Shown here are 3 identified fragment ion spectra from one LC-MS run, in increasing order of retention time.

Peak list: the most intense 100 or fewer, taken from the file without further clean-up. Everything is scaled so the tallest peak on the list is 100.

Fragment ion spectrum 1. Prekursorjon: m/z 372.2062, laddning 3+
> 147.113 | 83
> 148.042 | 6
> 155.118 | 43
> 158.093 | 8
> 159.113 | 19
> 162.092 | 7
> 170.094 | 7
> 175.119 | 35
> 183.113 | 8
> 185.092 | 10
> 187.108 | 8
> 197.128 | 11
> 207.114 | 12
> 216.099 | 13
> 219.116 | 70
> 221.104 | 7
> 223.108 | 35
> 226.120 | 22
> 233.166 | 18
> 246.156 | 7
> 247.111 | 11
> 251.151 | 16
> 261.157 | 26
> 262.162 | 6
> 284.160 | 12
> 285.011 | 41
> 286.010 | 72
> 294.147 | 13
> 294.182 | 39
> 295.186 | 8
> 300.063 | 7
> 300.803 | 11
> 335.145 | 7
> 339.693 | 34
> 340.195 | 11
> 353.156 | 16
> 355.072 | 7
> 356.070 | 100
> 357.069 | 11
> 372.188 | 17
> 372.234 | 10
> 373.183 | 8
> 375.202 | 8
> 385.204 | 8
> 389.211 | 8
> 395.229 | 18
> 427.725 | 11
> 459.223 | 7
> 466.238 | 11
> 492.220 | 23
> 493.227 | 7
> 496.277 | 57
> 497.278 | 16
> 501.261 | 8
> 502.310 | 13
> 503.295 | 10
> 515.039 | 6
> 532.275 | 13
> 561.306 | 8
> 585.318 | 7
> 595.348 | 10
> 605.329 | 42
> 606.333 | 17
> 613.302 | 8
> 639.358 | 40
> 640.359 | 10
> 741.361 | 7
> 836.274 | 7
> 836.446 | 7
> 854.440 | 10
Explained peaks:
ion	m/z
y1	147.113
y5	639.358
b2	261.157
a2	233.166
b7++	427.725
y5 isotope	640.359
b7	854.440
y3	389.211
y8++	501.261
b5	613.302
b4-NH3	459.223
b7-H2O	836.446
b2 isotope	262.162
First choice: IFSQHLQNK, high

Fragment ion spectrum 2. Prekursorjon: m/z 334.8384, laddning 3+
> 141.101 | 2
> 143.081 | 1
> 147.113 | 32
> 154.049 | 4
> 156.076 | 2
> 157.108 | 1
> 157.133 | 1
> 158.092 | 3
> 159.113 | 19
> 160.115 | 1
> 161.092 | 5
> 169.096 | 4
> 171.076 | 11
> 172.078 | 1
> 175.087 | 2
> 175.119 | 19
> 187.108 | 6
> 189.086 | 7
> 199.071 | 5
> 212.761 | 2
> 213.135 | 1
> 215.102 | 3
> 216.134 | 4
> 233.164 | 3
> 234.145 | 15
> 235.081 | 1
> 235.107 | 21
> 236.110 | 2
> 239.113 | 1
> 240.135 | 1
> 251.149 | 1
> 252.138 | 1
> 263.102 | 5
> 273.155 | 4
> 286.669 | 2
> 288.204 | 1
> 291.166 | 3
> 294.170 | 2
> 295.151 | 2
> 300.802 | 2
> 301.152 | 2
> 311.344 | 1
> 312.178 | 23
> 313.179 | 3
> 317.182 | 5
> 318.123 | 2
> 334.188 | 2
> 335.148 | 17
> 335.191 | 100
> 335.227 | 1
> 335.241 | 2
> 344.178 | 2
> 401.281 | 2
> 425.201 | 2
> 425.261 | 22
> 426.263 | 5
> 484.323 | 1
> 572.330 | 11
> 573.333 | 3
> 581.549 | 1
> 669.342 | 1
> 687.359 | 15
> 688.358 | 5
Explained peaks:
ion	m/z
y2	312.178
y3	425.261
y1	175.119
y5	687.359
y4	572.330
a2	189.086
y5 isotope	688.358
b2-H2O	199.071
y3 isotope	426.263
y4 isotope	573.333
y2 isotope	313.179
y1-NH3	158.092
y4++	286.669
y5++	344.178
y2-NH3	295.151
y5-H2O	669.342
y1-H2O	157.108
y3++	213.135
First choice: ESVDFLHR, high

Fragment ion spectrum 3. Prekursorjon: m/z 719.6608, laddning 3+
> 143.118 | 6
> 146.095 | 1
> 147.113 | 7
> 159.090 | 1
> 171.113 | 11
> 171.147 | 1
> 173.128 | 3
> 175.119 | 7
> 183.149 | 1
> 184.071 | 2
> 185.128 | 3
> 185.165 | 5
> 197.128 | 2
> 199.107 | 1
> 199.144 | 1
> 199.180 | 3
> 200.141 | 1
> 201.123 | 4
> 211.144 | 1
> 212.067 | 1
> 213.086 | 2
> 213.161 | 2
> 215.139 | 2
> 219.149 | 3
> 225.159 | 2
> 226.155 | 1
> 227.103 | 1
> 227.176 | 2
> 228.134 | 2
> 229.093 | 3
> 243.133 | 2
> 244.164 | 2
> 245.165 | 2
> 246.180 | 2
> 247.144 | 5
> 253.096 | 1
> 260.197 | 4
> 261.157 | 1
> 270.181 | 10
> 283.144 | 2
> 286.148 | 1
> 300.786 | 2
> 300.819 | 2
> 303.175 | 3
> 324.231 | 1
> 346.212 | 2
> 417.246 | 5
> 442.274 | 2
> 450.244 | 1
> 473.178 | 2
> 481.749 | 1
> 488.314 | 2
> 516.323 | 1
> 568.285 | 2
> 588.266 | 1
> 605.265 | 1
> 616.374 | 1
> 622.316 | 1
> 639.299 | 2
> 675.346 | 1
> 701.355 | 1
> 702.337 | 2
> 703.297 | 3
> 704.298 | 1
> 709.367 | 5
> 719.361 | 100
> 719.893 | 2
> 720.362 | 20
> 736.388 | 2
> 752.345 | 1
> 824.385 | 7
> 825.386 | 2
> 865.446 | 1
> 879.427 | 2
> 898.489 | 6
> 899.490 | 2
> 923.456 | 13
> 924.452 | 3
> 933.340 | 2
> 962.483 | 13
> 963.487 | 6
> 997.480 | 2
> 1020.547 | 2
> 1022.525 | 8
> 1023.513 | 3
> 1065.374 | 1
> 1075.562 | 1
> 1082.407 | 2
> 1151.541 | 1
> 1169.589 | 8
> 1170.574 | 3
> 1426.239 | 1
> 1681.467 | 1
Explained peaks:
ion	m/z
y8	962.483
y1	147.113
y8 isotope	963.487
y8-CH4SO	898.489
y2	260.197
b2	229.093
y8-CH4SO isotope	899.490
y4	488.314
b8-H2O	933.340
y6	736.388
b9	1082.407
b2-NH3	212.067
b9-NH3	1065.374
y9	1075.562
y8++	481.749
y7	865.446
First choice: NNPC[Carbamidomethyl]TNYSMLPETM[Oxidation]IDLK, fairly high
Probably co-isolated: AVVFVVDSATFQR, 2+, precursor 719.89. Ions: b2 171.113, y1 175.119, b3 270.181, y2 303.175, b4 417.246, y3 450.244, y6 709.367, y7 824.385, y8 923.456, y9 1022.525, y10 1169.589

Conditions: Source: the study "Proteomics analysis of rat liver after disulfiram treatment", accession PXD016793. The sample comes from Rattus norvegicus. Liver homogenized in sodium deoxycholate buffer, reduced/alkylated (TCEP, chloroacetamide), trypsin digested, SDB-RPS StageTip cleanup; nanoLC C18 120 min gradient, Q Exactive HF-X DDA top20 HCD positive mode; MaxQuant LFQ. Conditions of this sample: strain: Sprague-Dawley; material: liver; treatment: disulfiram; dose: 100 mg/kg body weight; medium: standard diet; time: 12 weeks. Protease for the digest: trypsin. Fragmentation by HCD.